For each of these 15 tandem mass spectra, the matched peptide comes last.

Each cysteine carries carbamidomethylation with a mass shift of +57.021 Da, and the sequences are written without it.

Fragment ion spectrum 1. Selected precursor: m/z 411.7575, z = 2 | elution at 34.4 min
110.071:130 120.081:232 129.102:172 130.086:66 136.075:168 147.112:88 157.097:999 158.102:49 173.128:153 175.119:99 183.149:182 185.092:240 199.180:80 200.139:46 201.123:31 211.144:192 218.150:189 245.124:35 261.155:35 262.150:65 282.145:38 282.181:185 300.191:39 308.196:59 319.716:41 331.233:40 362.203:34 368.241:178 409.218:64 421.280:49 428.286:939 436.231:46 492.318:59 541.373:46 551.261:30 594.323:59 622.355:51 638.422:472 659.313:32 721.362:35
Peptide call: SPPIPLAK (high, 99%)
Elemental formula: C39H67N9O10 | Monoisotopic mass: 821.5011 Da | Precursor error: -0.8 ppm | Protein's organism: Homo sapiens
Peaks accounted for:
110.071 130 ?
120.081 232 ?
129.102 172 y1-H2O+
130.086 66 y1-NH3+
136.075 168 ?
147.112 88 y1+
157.097 999 a2+
158.102 49 a2+ isotope
173.128 153 ?
175.119 99 ?
183.149 182 PI-CO internal
185.092 240 b2+
199.180 80 ?
200.139 46 y2-H2O+
201.123 31 y2-NH3+
211.144 192 PI internal
218.150 189 y2+
245.124 35 ?
261.155 35 ?
262.150 65 ?
282.145 38 b3+
282.181 185 PLA internal
300.191 39 ?
308.196 59 PPI internal
319.716 41 y6++
331.233 40 y3+
362.203 34 ?
368.241 178 y7++
409.218 64 ?
421.280 49 PIPL internal
428.286 939 y4+
436.231 46 ?
492.318 59 PIPLA internal
541.373 46 y5+
551.261 30 ?
594.323 59 ?
622.355 51 ?
638.422 472 y6+
659.313 32 ?
721.362 35 ?

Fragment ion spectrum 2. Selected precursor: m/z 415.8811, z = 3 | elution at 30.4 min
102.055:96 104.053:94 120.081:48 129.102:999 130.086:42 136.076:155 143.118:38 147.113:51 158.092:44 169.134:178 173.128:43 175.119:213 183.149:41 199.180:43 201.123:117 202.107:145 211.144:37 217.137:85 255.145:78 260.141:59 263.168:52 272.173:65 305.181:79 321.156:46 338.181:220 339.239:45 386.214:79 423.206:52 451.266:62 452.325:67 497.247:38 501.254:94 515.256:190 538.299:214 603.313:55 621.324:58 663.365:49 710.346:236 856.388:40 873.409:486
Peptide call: LMKYGDSLYR (high, 99%)
Elemental formula: C56H88N14O16S | Monoisotopic mass: 1244.6223 Da | Precursor error: -0.7 ppm | Protein's organism: Homo sapiens
Peaks accounted for:
102.055 96 ?
104.053 94 immonium M
120.081 48 ?
129.102 999 ?
130.086 42 ?
136.076 155 immonium Y
143.118 38 ?
147.113 51 ?
158.092 44 y1-NH3+
169.134 178 ?
173.128 43 SL-CO internal
175.119 213 y1+
183.149 41 ?
199.180 43 ?
201.123 117 SL internal
202.107 145 ?
211.144 37 ?
217.137 85 a2+
255.145 78 ?
260.141 59 MK internal
263.168 52 ?
272.173 65 ?
305.181 79 ?
321.156 46 y2-NH3+
338.181 220 y2+
339.239 45 ?
386.214 79 ?
423.206 52 MKY internal
451.266 62 y3+
452.325 67 ?
497.247 38 ?
501.254 94 y8++
515.256 190 ?
538.299 214 y4+
603.313 55 ?
621.324 58 ?
663.365 49 ?
710.346 236 y6+
856.388 40 y7-NH3+
873.409 486 y7+

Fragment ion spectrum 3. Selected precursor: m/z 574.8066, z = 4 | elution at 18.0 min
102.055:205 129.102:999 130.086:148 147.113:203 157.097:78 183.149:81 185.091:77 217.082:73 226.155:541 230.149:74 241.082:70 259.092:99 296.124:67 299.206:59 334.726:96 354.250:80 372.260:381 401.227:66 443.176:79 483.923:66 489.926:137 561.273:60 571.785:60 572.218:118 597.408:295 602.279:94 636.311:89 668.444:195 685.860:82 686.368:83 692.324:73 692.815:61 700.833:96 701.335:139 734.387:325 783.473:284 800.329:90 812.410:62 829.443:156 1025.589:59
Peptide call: KVTKNEEPSEEEIDAPKPKK (high, 99%)
Elemental formula: C99H166N26O36 | Monoisotopic mass: 2295.1958 Da | Precursor error: +0.6 ppm | Protein's organism: Homo sapiens
Peaks accounted for:
102.055 205 immonium E
129.102 999 y1-H2O+
130.086 148 y1-NH3+
147.113 203 y1+
157.097 78 PS-CO internal
183.149 81 ?
185.091 77 PS internal
217.082 73 SE internal
226.155 541 PK internal
230.149 74 TK internal
241.082 70 EE-H2O internal
259.092 99 EE internal
296.124 67 ?
299.206 59 y5++
334.726 96 y6++
354.250 80 y3-H2O+
372.260 381 y3+
401.227 66 ?
443.176 79 EEPS internal
483.923 66 ?
489.926 137 y13+++
561.273 60 ?
571.785 60 b10++
572.218 118 PSEEE internal
597.408 295 y5+
602.279 94 ?
636.311 89 b11++
668.444 195 y6+
685.860 82 y12++
686.368 83 y12++ isotope
692.324 73 b12-NH3++
692.815 61 ?
700.833 96 b12++
701.335 139 b12++ isotope
734.387 325 y13++
783.473 284 y7+
800.329 90 ?
812.410 62 b7-NH3+
829.443 156 b7+
1025.589 59 y9+

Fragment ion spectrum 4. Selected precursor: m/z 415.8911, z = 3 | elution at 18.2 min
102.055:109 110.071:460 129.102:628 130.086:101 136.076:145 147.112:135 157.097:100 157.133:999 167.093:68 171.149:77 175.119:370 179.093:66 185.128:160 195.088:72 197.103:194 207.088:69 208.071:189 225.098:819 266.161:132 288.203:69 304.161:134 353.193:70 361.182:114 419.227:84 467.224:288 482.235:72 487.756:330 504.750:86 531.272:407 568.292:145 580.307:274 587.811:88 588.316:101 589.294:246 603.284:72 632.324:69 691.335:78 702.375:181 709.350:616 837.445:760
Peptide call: ALSHKELYER (high, 99%)
Elemental formula: C55H88N16O17 | Monoisotopic mass: 1244.6513 Da | Precursor error: +0.1 ppm | Protein's organism: Homo sapiens
Peaks accounted for:
102.055 109 immonium E
110.071 460 immonium H
129.102 628 ?
130.086 101 ?
136.076 145 immonium Y
147.112 135 ?
157.097 100 ?
157.133 999 a2+
167.093 68 ?
171.149 77 ?
175.119 370 y1+
179.093 66 ?
185.128 160 b2+
195.088 72 ?
197.103 194 SH-CO internal
207.088 69 SH-H2O internal
208.071 189 ?
225.098 819 SH internal
266.161 132 HK internal
288.203 69 ?
304.161 134 y2+
353.193 70 SHK internal
361.182 114 ?
419.227 84 y6++
467.224 288 y3+
482.235 72 SHKE internal
487.756 330 y7++
504.750 86 ?
531.272 407 y8++
568.292 145 ?
580.307 274 y4+
587.811 88 y9++
588.316 101 y9++ isotope
589.294 246 ?
603.284 72 ?
632.324 69 ?
691.335 78 y5-H2O+
702.375 181 ?
709.350 616 y5+
837.445 760 y6+

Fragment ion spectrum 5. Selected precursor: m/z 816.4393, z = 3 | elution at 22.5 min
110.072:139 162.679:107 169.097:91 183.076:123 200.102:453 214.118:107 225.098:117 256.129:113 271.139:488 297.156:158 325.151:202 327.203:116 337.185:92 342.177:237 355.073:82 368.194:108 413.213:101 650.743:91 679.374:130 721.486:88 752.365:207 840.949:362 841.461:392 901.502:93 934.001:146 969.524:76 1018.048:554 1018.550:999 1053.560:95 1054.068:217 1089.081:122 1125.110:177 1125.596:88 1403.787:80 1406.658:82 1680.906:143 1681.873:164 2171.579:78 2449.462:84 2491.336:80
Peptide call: AQAAAPASVPAQAPKRTQAPTKASE (fairly high, 90%)
Elemental formula: C104H175N33O35 | Monoisotopic mass: 2446.2928 Da | Precursor error: +1.3 ppm | Protein's organism: Homo sapiens
Peaks accounted for:
110.072 139 ?
162.679 107 ?
169.097 91 AP internal
183.076 123 b2-NH3+
200.102 453 b2+
214.118 107 AAA internal
225.098 117 ?
256.129 113 PAS internal
271.139 488 b3+
297.156 158 PAQ internal
325.151 202 b4-NH3+
327.203 116 PTK internal
337.185 92 ?
342.177 237 b4+
355.073 82 ?
368.194 108 PAQA internal
413.213 101 b5+
650.743 91 ?
679.374 130 ?
721.486 88 ?
752.365 207 ?
840.949 362 y16++
841.461 392 ?
901.502 93 ?
934.001 146 y18++
969.524 76 y19++
1018.048 554 y20++
1018.550 999 y20++ isotope
1053.560 95 y21++
1054.068 217 y21++ isotope
1089.081 122 y22++
1125.110 177 ?
1125.596 88 ?
1403.787 80 ?
1406.658 82 ?
1680.906 143 y16+
1681.873 164 ?
2171.579 78 ?
2449.462 84 ?
2491.336 80 ?

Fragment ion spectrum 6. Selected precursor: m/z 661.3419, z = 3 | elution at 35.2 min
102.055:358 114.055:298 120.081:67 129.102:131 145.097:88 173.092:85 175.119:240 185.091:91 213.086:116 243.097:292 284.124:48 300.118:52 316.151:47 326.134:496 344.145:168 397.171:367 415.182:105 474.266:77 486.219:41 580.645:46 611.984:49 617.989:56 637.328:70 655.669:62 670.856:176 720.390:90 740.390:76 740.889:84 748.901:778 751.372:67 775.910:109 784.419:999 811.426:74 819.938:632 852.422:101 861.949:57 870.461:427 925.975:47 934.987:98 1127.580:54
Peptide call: (ac)-AETAAGVGRFKTNYAVER (high, 99%)
Elemental formula: C86H136N26O28 | Monoisotopic mass: 1981.0017 Da | Precursor error: +1.1 ppm | Protein's organism: Homo sapiens
Peaks accounted for:
102.055 358 immonium E
114.055 298 b1+
120.081 67 immonium F
129.102 131 ?
145.097 88 TA-CO internal
173.092 85 TA internal
175.119 240 y1+
185.091 91 ?
213.086 116 ?
243.097 292 b2+
284.124 48 ?
300.118 52 ?
316.151 47 a3+
326.134 496 b3-H2O+
344.145 168 b3+
397.171 367 b4-H2O+
415.182 105 b4+
474.266 77 y4+
486.219 41 b5+
580.645 46 y16+++
611.984 49 ?
617.989 56 ?
637.328 70 y5+
655.669 62 precursor-NH3+++
670.856 176 y11++
720.390 90 y12++
740.390 76 y13-NH3++
740.889 84 y13-NH3++ isotope
748.901 778 y13++
751.372 67 y6+
775.910 109 y14-NH3++
784.419 999 y14++
811.426 74 y15-NH3++
819.938 632 y15++
852.422 101 y7+
861.949 57 y16-NH3++
870.461 427 y16++
925.975 47 y17-H2O++
934.987 98 y17++
1127.580 54 y9+

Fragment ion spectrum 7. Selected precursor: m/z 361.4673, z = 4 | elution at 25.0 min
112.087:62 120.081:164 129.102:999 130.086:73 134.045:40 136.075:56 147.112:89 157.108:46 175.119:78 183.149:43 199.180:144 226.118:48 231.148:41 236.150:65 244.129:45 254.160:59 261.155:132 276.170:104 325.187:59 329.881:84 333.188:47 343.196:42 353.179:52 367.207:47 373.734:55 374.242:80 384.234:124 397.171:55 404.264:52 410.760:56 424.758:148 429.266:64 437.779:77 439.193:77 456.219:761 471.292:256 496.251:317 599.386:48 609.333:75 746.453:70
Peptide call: RPSDIKFKPLNK (high, 99%)
Elemental formula: C66H111N19O17 | Monoisotopic mass: 1441.8405 Da | Precursor error: -0.3 ppm | Protein's organism: Homo sapiens
Peaks accounted for:
112.087 62 immonium R-NH3
120.081 164 immonium F
129.102 999 y1-H2O+
130.086 73 y1-NH3+
134.045 40 ?
136.075 56 ?
147.112 89 y1+
157.108 46 ?
175.119 78 ?
183.149 43 ?
199.180 144 ?
226.118 48 ?
231.148 41 ?
236.150 65 y4++
244.129 45 y2-NH3+
254.160 59 b2+
261.155 132 y2+
276.170 104 KF internal
325.187 59 PLN internal
329.881 84 y8+++
333.188 47 ?
343.196 42 ?
353.179 52 ?
367.207 47 ?
373.734 55 y6++
374.242 80 y3+
384.234 124 ?
397.171 55 ?
404.264 52 KFK internal
410.760 56 ?
424.758 148 ?
429.266 64 y7-NH3++
437.779 77 y7++
439.193 77 b4-NH3+
456.219 761 b4+
471.292 256 y4+
496.251 317 ?
599.386 48 y5+
609.333 75 ?
746.453 70 y6+

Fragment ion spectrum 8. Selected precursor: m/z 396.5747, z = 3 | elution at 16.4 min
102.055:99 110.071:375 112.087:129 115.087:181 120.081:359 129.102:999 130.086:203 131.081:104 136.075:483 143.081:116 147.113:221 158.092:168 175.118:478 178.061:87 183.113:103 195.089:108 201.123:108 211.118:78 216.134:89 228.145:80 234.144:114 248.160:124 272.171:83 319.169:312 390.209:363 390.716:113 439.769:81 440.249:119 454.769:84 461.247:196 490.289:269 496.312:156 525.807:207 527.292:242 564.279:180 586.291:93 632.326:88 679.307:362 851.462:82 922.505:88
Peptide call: LRQELSKVSK (fairly high, 90%)
Elemental formula: C51H94N16O16 | Monoisotopic mass: 1186.7034 Da | Precursor error: -0.9 ppm | Protein's organism: Homo sapiens
Peaks accounted for:
102.055 99 immonium E
110.071 375 ?
112.087 129 immonium R-NH3
115.087 181 ?
120.081 359 ?
129.102 999 y1-H2O+
130.086 203 y1-NH3+
131.081 104 ?
136.075 483 ?
143.081 116 ?
147.113 221 y1+
158.092 168 ?
175.118 478 ?
178.061 87 ?
183.113 103 ?
195.089 108 ?
201.123 108 ?
211.118 78 ?
216.134 89 y2-H2O+
228.145 80 ?
234.144 114 y2+
248.160 124 ?
272.171 83 ?
319.169 312 ?
390.209 363 ?
390.716 113 ?
439.769 81 ?
440.249 119 ?
454.769 84 ?
461.247 196 ?
490.289 269 ?
496.312 156 ?
525.807 207 ?
527.292 242 b4+
564.279 180 ?
586.291 93 ?
632.326 88 ?
679.307 362 ?
851.462 82 ?
922.505 88 ?

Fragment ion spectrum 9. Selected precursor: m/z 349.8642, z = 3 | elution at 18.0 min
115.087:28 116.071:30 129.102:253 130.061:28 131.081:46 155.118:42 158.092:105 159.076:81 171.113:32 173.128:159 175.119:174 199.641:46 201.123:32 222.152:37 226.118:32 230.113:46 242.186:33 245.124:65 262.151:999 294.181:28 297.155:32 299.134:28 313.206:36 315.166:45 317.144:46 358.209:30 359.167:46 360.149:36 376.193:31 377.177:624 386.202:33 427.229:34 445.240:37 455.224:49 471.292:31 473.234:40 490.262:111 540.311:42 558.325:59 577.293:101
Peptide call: LKSATGSEVR (fairly high, 90%)
Elemental formula: C43H78N14O16 | Monoisotopic mass: 1046.5720 Da | Precursor error: -1.2 ppm | Protein's organism: Homo sapiens
Peaks accounted for:
115.087 28 ?
116.071 30 ?
129.102 253 ?
130.061 28 ?
131.081 46 ?
155.118 42 ?
158.092 105 y1-NH3+
159.076 81 ?
171.113 32 ?
173.128 159 ?
175.119 174 y1+
199.641 46 ?
201.123 32 ?
222.152 37 ?
226.118 32 ?
230.113 46 ?
242.186 33 b2+
245.124 65 ?
262.151 999 ?
294.181 28 ?
297.155 32 ?
299.134 28 ?
313.206 36 ?
315.166 45 ?
317.144 46 ?
358.209 30 ?
359.167 46 ?
360.149 36 ?
376.193 31 ?
377.177 624 ?
386.202 33 y3-NH3+
427.229 34 ?
445.240 37 ?
455.224 49 ?
471.292 31 ?
473.234 40 y4-NH3+
490.262 111 y4+
540.311 42 b6-H2O+
558.325 59 b6+
577.293 101 ?

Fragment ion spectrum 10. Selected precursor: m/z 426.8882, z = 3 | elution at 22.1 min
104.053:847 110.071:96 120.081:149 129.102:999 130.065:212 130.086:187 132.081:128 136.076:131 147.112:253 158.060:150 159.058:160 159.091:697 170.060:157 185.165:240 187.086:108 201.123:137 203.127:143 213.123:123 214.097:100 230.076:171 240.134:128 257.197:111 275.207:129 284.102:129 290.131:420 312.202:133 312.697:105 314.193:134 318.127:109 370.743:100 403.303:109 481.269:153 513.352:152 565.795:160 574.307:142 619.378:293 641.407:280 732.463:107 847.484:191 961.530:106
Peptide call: MWNDLSEKKK (high, 99%)
Elemental formula: C56H91N15O17S | Monoisotopic mass: 1277.6438 Da | Precursor error: -0.8 ppm | Protein's organism: Homo sapiens
Peaks accounted for:
104.053 847 immonium M
110.071 96 ?
120.081 149 ?
129.102 999 y1-H2O+
130.065 212 ?
130.086 187 y1-NH3+
132.081 128 ?
136.076 131 ?
147.112 253 y1+
158.060 150 ?
159.058 160 ?
159.091 697 immonium W
170.060 157 ?
185.165 240 ?
187.086 108 ?
201.123 137 LS internal
203.127 143 ?
213.123 123 ?
214.097 100 ?
230.076 171 ND internal
240.134 128 ?
257.197 111 y2-H2O+
275.207 129 y2+
284.102 129 ?
290.131 420 a2+
312.202 133 ?
312.697 105 ?
314.193 134 ?
318.127 109 b2+
370.743 100 ?
403.303 109 y3+
481.269 153 y8++
513.352 152 ?
565.795 160 y9-NH3++
574.307 142 y9++
619.378 293 y5+
641.407 280 ?
732.463 107 y6+
847.484 191 y7+
961.530 106 y8+

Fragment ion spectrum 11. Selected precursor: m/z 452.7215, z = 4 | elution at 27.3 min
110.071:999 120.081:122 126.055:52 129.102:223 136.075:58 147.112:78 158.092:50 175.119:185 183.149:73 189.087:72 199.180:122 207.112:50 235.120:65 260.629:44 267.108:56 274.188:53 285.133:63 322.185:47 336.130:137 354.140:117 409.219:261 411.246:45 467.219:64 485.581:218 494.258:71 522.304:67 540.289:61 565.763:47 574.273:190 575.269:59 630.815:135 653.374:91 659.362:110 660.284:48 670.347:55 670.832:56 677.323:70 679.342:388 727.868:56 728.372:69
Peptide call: SEHPPLCGRDHLSFR (high, 99%)
Elemental formula: C77H118N26O23S | Monoisotopic mass: 1806.8584 Da | Precursor error: -0.8 ppm | Protein's organism: Homo sapiens
Peaks accounted for:
110.071 999 immonium H
120.081 122 immonium F
126.055 52 ?
129.102 223 ?
136.075 58 ?
147.112 78 ?
158.092 50 y1-NH3+
175.119 185 y1+
183.149 73 ?
189.087 72 a2+
199.180 122 ?
207.112 50 ?
235.120 65 HP internal
260.629 44 ?
267.108 56 EH internal
274.188 53 ?
285.133 63 ?
322.185 47 y2+
336.130 137 b3-H2O+
354.140 117 b3+
409.219 261 y3+
411.246 45 ?
467.219 64 b12+++
485.581 218 y12+++
494.258 71 y8++
522.304 67 y4+
540.289 61 ?
565.763 47 y9-NH3++
574.273 190 y9++
575.269 59 ?
630.815 135 y10++
653.374 91 ?
659.362 110 y5+
660.284 48 ?
670.347 55 ?
670.832 56 y11-NH3++
677.323 70 ?
679.342 388 y11++
727.868 56 y12++
728.372 69 y12++ isotope

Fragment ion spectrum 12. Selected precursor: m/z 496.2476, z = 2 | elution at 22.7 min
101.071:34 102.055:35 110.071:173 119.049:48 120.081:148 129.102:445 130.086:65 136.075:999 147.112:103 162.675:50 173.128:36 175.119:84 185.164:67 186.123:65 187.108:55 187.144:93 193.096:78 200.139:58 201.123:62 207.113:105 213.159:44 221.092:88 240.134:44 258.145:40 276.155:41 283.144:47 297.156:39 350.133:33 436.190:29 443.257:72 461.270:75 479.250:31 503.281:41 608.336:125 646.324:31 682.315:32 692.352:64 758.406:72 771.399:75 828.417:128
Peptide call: YGYFGKEK (high, 99%)
Elemental formula: C48H66N10O13 | Monoisotopic mass: 990.4811 Da | Precursor error: -0.4 ppm | Protein's organism: Homo sapiens
Peaks accounted for:
101.071 34 ?
102.055 35 immonium E
110.071 173 ?
119.049 48 ?
120.081 148 immonium F
129.102 445 y1-H2O+
130.086 65 y1-NH3+
136.075 999 immonium Y
147.112 103 y1+
162.675 50 ?
173.128 36 ?
175.119 84 ?
185.164 67 ?
186.123 65 GK internal
187.108 55 ?
187.144 93 ?
193.096 78 a2+
200.139 58 ?
201.123 62 ?
207.113 105 ?
213.159 44 ?
221.092 88 b2+
240.134 44 ?
258.145 40 y2-H2O+
276.155 41 y2+
283.144 47 ?
297.156 39 ?
350.133 33 ?
436.190 29 ?
443.257 72 y4-H2O+
461.270 75 y4+
479.250 31 ?
503.281 41 ?
608.336 125 y5+
646.324 31 ?
682.315 32 ?
692.352 64 ?
758.406 72 ?
771.399 75 y6+
828.417 128 y7+

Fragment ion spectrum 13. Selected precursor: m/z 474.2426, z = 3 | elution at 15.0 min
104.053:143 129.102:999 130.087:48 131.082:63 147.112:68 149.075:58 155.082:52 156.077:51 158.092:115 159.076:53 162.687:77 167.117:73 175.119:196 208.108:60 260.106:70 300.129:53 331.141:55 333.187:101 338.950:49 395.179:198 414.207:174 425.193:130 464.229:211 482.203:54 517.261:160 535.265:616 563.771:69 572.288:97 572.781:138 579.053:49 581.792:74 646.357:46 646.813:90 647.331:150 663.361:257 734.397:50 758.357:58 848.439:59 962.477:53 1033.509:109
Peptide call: KMQANNAKAMSAR (high, 99%)
Elemental formula: C56H101N21O18S2 | Monoisotopic mass: 1419.7075 Da | Precursor error: -1.1 ppm | Protein's organism: Homo sapiens
Peaks accounted for:
104.053 143 immonium M
129.102 999 ?
130.087 48 ?
131.082 63 SA-CO internal
147.112 68 ?
149.075 58 ?
155.082 52 ?
156.077 51 ?
158.092 115 y1-NH3+
159.076 53 SA internal
162.687 77 ?
167.117 73 ?
175.119 196 y1+
208.108 60 ?
260.106 70 MQ internal
300.129 53 ANN internal
331.141 55 MQA internal
333.187 101 y3+
338.950 49 ?
395.179 198 ?
414.207 174 ?
425.193 130 ?
464.229 211 y4+
482.203 54 ?
517.261 160 y10++
535.265 616 y5+
563.771 69 ?
572.288 97 y11-H2O++
572.781 138 y11-NH3++
579.053 49 ?
581.792 74 ?
646.357 46 ?
646.813 90 y12++
647.331 150 ?
663.361 257 y6+
734.397 50 y7+
758.357 58 b7+
848.439 59 y8+
962.477 53 y9+
1033.509 109 y10+

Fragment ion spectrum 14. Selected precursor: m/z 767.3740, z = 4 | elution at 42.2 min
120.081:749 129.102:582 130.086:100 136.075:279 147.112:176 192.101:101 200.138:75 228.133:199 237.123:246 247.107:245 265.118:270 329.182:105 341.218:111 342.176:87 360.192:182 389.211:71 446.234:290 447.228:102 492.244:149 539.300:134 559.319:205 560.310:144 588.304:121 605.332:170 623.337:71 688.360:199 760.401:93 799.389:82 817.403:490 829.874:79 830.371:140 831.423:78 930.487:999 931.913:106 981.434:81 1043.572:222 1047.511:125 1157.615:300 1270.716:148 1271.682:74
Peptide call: KFISDKDASIVGFFDDSFSEAHSEFLK (fairly high, 90%)
Elemental formula: C141H204N32O45 | Monoisotopic mass: 3065.4658 Da | Precursor error: +0.3 ppm | Protein's organism: Homo sapiens
Peaks accounted for:
120.081 749 immonium F
129.102 582 y1-H2O+
130.086 100 y1-NH3+
136.075 279 ?
147.112 176 y1+
192.101 101 ?
200.138 75 ?
228.133 199 ?
237.123 246 ?
247.107 245 ?
265.118 270 ?
329.182 105 ?
341.218 111 ?
342.176 87 ?
360.192 182 ?
389.211 71 ?
446.234 290 ?
447.228 102 ?
492.244 149 ?
539.300 134 ?
559.319 205 ?
560.310 144 ?
588.304 121 ?
605.332 170 y5-H2O+
623.337 71 y5+
688.360 199 ?
760.401 93 y6+
799.389 82 ?
817.403 490 b7-NH3+
829.874 79 y14++
830.371 140 y14++ isotope
831.423 78 y7+
930.487 999 ?
931.913 106 y16++
981.434 81 y17++
1043.572 222 ?
1047.511 125 y9+
1157.615 300 ?
1270.716 148 ?
1271.682 74 ?

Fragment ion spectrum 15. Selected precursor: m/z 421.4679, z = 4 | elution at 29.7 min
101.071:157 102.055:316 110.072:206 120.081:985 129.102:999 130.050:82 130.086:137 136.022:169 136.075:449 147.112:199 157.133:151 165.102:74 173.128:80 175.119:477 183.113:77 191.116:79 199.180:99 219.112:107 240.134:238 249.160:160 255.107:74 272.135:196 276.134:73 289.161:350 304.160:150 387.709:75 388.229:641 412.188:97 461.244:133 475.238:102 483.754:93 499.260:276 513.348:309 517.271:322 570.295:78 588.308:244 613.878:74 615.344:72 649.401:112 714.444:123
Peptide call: EKSEKFAFQAEVNR (fairly high, 90%)
Elemental formula: C74H115N21O24 | Monoisotopic mass: 1681.8424 Da | Precursor error: +0.1 ppm | Protein's organism: Homo sapiens
Peaks accounted for:
101.071 157 immonium Q
102.055 316 a1+
110.072 206 ?
120.081 985 immonium F
129.102 999 ?
130.050 82 ?
130.086 137 ?
136.022 169 ?
136.075 449 ?
147.112 199 ?
157.133 151 ?
165.102 74 ?
173.128 80 ?
175.119 477 y1+
183.113 77 ?
191.116 79 FA-CO internal
199.180 99 ?
219.112 107 FA internal
240.134 238 b2-H2O+
249.160 160 ?
255.107 74 ?
272.135 196 y2-NH3+
276.134 73 FQ internal
289.161 350 y2+
304.160 150 ?
387.709 75 ?
388.229 641 y3+
412.188 97 ?
461.244 133 ?
475.238 102 b8-H2O++
483.754 93 ?
499.260 276 y4-H2O+
513.348 309 ?
517.271 322 y4+
570.295 78 y5-H2O+
588.308 244 y5+
613.878 74 ?
615.344 72 ?
649.401 112 ?
714.444 123 ?

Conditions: Source species: Homo sapiens. Conditions of this sample: treatment: untreated. The enzyme used for digestion was trypsin. Instrument: Orbitrap Exploris 240; fragmentation: HCD.